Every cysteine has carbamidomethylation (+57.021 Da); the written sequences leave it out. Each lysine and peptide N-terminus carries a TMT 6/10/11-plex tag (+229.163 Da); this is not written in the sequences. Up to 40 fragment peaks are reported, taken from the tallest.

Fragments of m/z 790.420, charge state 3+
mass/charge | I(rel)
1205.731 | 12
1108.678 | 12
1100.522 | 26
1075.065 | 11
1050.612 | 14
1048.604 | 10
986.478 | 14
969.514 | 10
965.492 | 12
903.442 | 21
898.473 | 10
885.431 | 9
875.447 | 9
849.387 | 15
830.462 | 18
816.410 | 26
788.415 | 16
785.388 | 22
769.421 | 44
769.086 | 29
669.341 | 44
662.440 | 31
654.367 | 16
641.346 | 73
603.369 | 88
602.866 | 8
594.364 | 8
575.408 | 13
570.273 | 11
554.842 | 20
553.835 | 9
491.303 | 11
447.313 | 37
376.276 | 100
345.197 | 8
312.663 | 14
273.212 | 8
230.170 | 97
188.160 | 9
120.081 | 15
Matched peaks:
376.276  y1
230.170  whole tag
603.369  y6²⁺
641.346  a4
769.421  prec-CH4SO³⁺ isotope
669.341  b4
769.086  prec-CH4SO³⁺
1100.522  b8-CH4SO
816.410  b5
903.442  b6
554.842  y5²⁺
830.462  PPKYD internal
788.415  a5
654.367  y3
120.081  F immonium
986.478  b7-CH4SO
1108.678  y5
1205.731  y6
491.303  y2
570.273  b3
885.431  b6-H2O
875.447  a6
345.197  b1
594.364  y6-H2O²⁺
Call: DD[Dehydrated]QVFSM[Oxidation]NPPKYDK
Estimated probability: 0.85
Modifications: dehydration on D2 and oxidation on M7
Calculated mass: 2368.2342 Da
Intensity explained: 76%
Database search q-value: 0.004
Protein: Myosin-4 (Myh4, Q5SX39)
Species: Mus musculus
Precursor neutral mass: 2368.238 Da
Order not fixed by the main ion series: D2-Q3, M7-N8, P10-K11

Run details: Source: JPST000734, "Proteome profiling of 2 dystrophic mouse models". Species of origin: Mus musculus. The digest was prepared with trypsin. Instrument and fragmentation method: Q Exactive, HCD.